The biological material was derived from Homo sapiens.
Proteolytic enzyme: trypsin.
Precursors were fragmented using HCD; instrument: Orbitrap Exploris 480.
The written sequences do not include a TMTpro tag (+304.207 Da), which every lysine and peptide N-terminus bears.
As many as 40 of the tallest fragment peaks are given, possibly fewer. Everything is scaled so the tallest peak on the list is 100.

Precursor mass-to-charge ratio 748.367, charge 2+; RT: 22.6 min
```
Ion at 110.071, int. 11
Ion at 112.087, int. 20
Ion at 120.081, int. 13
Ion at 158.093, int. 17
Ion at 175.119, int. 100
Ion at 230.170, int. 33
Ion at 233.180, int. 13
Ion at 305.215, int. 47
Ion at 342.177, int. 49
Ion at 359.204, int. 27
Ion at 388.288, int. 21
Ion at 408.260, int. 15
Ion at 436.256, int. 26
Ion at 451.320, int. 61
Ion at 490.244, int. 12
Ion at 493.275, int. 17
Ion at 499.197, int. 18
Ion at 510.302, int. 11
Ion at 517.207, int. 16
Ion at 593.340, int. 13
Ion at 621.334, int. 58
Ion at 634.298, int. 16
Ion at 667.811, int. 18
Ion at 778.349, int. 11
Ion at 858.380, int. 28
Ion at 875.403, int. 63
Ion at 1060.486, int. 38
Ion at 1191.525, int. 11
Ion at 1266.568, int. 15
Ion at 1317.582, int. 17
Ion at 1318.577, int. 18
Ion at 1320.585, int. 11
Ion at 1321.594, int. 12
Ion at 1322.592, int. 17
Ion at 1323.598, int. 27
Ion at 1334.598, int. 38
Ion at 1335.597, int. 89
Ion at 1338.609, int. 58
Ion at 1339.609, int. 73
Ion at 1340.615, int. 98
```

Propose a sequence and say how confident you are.
MGQPGSGSMPSR
Confidence: confident, 99%

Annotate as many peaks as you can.
- R-NH3 immonium, 112.087
- y1-NH3, 158.093
- y1, 175.119
- cleaved tag, 305.215
- y3-NH3, 342.177
- y3, 359.204
- a1, 408.260
- b1, 436.256
- y4, 490.244
- b2, 493.275
- int. PGSGSM, 517.207
- a3, 593.340
- b3, 621.334
- y6, 634.298
- y8, 778.349
- y9-NH3, 858.380
- y9, 875.403
- y11, 1060.486

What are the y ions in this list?
y1, y3, y4, y6, y8, y9 and y11.

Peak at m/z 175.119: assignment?
That's y1 at m/z 175.119, in other words the last residue (R), charge 1+.

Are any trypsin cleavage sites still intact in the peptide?
None present.

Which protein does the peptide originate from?
Ataxin-2 (ATXN2, Q99700), residues 516 to 527.